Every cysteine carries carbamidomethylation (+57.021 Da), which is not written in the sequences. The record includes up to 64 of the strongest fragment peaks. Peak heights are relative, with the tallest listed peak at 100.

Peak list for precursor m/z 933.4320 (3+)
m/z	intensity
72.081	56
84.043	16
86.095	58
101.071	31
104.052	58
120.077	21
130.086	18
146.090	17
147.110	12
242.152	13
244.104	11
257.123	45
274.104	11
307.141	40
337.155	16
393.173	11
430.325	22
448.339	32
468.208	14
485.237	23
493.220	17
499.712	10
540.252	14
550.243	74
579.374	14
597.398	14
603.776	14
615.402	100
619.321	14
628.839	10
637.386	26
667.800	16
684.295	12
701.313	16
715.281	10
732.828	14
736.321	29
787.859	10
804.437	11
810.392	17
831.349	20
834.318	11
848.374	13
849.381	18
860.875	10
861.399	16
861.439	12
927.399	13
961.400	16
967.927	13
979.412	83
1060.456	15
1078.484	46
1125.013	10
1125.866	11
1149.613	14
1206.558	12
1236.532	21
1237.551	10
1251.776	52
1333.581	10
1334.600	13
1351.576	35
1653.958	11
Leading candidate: QTEIDNFMVQQLDGTVNEWGWCK (confidence 90%)
Modifications: only the fixed ones | Precursor mass error: +9.5 ppm | Backbone bonds with an ion: 13 of 22 | Protein: phosphopyruvate hydratase (L484_003561, W9RDF9) | Position in protein: 86-108 | Precursor neutral mass: 2797.274 Da | Order not shown by the fragments: Q1-N6, G14-E18
Annotated peaks: 72.081 imm(V), 84.043 imm(E-H2O), 86.095 imm(L/I), 101.071 a1, 104.052 imm(M), 130.086 y1-NH3, 147.110 y1, 257.123 internal-QQ, 274.104 internal-DGT, 307.141 y2, 493.220 y3, 550.243 y4, 701.313 b6, 732.828 y12^2+, 736.321 y5, 787.859 y13-H2O^2+, 831.349 b7-NH3, 848.374 b7, 860.875 y14^2+, 961.400 b8-H2O, 979.412 b8, 1060.456 b9-H2O, 1078.484 b9, 1206.558 b10, 1236.532 y10, 1334.600 b11, 1351.576 y11

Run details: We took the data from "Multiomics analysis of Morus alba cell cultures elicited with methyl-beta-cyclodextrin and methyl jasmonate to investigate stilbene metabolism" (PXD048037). Sample organism: Morus alba. Sample conditions: material: suspension culture cells; extract: total protein, phenol extraction, tryptic digest. Protease for the digest: trypsin. Fragmentation by CID; spectra measured on 6550 iFunnel Q-TOF LC/MS.